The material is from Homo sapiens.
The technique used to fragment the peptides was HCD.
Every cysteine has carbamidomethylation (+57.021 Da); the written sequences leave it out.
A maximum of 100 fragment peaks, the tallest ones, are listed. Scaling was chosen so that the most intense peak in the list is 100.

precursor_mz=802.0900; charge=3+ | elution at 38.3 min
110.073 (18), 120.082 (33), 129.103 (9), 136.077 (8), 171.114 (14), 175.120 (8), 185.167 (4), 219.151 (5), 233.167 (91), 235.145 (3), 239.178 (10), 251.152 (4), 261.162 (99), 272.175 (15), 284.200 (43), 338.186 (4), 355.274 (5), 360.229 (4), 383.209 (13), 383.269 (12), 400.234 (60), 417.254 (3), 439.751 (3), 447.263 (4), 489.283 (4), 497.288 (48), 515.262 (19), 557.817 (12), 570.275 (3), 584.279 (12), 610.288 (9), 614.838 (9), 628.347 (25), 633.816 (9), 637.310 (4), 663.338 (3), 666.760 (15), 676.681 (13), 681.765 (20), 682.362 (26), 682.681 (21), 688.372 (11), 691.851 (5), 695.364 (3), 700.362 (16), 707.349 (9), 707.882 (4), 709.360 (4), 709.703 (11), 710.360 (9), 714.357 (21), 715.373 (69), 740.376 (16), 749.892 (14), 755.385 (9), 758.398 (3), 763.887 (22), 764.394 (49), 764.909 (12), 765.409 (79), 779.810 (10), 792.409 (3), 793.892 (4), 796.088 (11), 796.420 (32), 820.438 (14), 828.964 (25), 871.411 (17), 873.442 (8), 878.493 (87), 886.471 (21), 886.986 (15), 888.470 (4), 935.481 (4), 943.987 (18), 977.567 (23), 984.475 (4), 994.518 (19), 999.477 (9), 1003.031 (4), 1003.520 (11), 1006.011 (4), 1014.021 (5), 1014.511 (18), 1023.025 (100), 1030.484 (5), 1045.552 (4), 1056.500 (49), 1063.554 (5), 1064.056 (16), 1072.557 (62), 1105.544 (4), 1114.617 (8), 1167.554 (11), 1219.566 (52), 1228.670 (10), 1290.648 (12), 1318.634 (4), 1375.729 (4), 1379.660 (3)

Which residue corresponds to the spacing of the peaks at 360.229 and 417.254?
The separation is 57.025, consistent with glycine (G) at residue mass 57.021.

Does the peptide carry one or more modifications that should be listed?
The answer is no.

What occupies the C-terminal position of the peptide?
The residue is arginine (R).

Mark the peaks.
m/z 175.12: y1
m/z 272.18: y2
m/z 400.23: y3
m/z 515.26: y4
m/z 628.35: y5
m/z 765.41: y6
m/z 383.21: y6++
m/z 878.49: y7
m/z 439.75: y7++
m/z 977.57: y8
m/z 489.28: y8++
m/z 1114.62: y9
m/z 557.82: y9++
m/z 1228.67: y10
m/z 614.84: y10++
m/z 707.88: y12++
m/z 764.91: y13++
m/z 828.96: y14++
m/z 886.47: y15++
m/z 943.99: y16++
m/z 994.52: y17++
m/z 1023.03: y18++
m/z 1072.56: y19++
m/z 715.37: y19+++
m/z 764.39: y20+++
m/z 261.16: b2
m/z 360.23: b3
m/z 417.25: b4
m/z 1290.65: b12
m/z 714.36: b13++
m/z 763.89: b14++
m/z 820.44: b15++
m/z 1003.03: b18++
m/z 935.48: y16-NH3++
m/z 1014.02: y18-H2O++
m/z 1014.51: y18-NH3++
m/z 1063.55: y19-H2O++
m/z 1064.06: y19-NH3++
m/z 637.31: b12-NH3++
m/z 755.39: b14-NH3++
m/z 233.17: a2
m/z 796.09: prec-H2O+++
m/z 796.42: prec-NH3+++
m/z 251.15: int(IH)
m/z 110.07: imm. H
m/z 120.08: imm. F

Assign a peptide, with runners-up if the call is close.
LFVGTDDKNSVNHVIHIDQPR
Probability: 99%